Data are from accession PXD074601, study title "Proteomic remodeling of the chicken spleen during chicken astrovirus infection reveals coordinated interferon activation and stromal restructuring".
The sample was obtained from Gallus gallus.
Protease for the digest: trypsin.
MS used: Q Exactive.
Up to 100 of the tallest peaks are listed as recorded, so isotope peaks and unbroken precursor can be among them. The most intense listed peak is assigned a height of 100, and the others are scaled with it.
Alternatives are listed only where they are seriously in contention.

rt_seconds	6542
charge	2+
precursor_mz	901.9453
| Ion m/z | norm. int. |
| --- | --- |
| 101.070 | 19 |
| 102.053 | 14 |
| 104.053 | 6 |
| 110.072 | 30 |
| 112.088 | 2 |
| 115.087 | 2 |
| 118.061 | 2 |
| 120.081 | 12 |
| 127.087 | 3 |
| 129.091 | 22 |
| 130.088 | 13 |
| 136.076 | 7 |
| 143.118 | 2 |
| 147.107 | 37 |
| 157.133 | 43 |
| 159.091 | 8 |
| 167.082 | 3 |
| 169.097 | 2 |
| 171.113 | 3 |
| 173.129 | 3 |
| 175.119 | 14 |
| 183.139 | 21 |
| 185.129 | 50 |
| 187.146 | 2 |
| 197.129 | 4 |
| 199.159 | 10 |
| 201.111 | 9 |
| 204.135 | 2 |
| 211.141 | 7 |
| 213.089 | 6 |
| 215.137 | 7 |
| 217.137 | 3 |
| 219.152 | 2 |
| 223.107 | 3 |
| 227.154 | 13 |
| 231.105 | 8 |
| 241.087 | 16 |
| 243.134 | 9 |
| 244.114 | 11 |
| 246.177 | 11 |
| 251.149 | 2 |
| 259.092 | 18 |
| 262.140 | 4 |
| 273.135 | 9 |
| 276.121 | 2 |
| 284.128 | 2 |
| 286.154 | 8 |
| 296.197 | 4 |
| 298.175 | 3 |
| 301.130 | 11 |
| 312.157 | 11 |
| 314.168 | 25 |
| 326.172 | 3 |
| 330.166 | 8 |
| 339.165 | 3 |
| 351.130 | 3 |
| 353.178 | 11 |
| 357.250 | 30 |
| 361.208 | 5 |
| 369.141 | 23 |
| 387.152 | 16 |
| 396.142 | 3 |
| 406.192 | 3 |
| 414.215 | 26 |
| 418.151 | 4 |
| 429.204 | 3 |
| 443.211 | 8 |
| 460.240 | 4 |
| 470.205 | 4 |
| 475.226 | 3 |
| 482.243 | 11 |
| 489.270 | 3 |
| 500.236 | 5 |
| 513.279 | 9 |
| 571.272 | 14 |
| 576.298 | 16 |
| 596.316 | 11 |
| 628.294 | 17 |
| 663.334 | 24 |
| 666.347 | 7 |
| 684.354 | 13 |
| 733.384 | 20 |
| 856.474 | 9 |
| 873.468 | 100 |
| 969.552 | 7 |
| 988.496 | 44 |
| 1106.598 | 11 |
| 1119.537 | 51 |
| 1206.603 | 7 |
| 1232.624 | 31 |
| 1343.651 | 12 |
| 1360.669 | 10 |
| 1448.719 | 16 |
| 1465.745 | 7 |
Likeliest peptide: ALEEQLMDPLSSQDVK
Match confidence: very high, 99%
Molecular formula: C76H127N19O29S
Theoretical neutral mass: 1801.8768 Da
Cleavages seen: 12 of 15
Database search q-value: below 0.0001
Protein match: Nucleolar protein 6 (NOL6, A0A8V0Y6V2)
Organism: Gallus gallus
Measured neutral mass: 1801.876 Da
Labelled peaks: 246.177 (y2) | 361.208 (y3) | 489.270 (y4) | 576.298 (y5) | 663.334 (y6) | 873.468 (y8) | 988.496 (y9) | 1119.537 (y10) | 1232.624 (y11) | 1360.669 (y12) | 185.129 (b2) | 314.168 (b3) | 443.211 (b4) | 571.272 (b5) | 684.354 (b6) | 130.088 (y1-NH3) | 1343.651 (y12-NH3) | 666.347 (b6-H2O) | 157.133 (a2) | 215.137 (internal-LE-CO) | 243.134 (internal-LE) | 259.092 (internal-EE) | 298.175 (internal-PLS) | 326.172 (internal-DPL) | 369.141 (internal-EEQ-H2O) | 387.152 (internal-EEQ) | 500.236 (internal-LEEQ) | 628.294 (internal-PLSSQD) | 101.070 (imm Q) | 104.053 (imm M)